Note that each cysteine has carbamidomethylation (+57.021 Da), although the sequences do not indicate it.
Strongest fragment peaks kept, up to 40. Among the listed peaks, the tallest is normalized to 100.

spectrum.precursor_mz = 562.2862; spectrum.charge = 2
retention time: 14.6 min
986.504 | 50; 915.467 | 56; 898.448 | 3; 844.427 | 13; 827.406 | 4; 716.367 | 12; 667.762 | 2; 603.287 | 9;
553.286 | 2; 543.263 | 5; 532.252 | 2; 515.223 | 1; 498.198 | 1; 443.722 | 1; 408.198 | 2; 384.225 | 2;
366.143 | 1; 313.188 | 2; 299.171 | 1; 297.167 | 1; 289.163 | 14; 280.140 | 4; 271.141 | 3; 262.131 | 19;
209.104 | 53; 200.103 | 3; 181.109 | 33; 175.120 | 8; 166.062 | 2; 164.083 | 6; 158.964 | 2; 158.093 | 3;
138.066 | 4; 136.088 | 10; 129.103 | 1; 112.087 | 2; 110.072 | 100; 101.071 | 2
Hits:
1) HAAQLANENR, probability 99%
PTMs: none
Chemical formula: C45H74N18O16
Precursor error: +4.3 ppm
Share of listed intensity explained: 92%
Source protein: Aldehyde-alcohol dehydrogenase (adhE, A0A0B7H3C5)
Neutral mass: 1122.558 Da
Labelled peaks:
986.504 | 50 <y(9)+>; 915.467 | 56 <y(8)+>; 898.448 | 3 <y(8)-NH3+>; 844.427 | 13 <y(7)+>; 827.406 | 4 <y(7)-NH3+>; 716.367 | 12 <y(6)+>; 667.762 | 2 <none>; 603.287 | 9 <y(5)+>;
553.286 | 2 <p-H2O++>; 543.263 | 5 <none>; 532.252 | 2 <y(4)+>; 515.223 | 1 <y(4)-NH3+>; 498.198 | 1 <none>; 443.722 | 1 <none>; 408.198 | 2 <b(4)+>; 384.225 | 2 <int AAQL>;
366.143 | 1 <none>; 313.188 | 2 <int AQL>; 299.171 | 1 <int LAN>; 297.167 | 1 <none>; 289.163 | 14 <y(2)+>; 280.140 | 4 <b(3)+>; 271.141 | 3 <int AAQ>; 262.131 | 19 <b(3)-H2O+>;
209.104 | 53 <b(2)+>; 200.103 | 3 <int AQ>; 181.109 | 33 <a(2)+>; 175.120 | 8 <y(1)+>; 166.062 | 2 <none>; 164.083 | 6 <none>; 158.964 | 2 <none>; 158.093 | 3 <y(1)-NH3+>;
138.066 | 4 <none>; 136.088 | 10 <none>; 129.103 | 1 <none>; 112.087 | 2 <immonium R-NH3>; 110.072 | 100 <immonium H>; 101.071 | 2 <immonium Q>

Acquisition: Recorded for this sample: material: cell pellet. Protease for the digest: trypsin. Mass spectrometer: Q Exactive.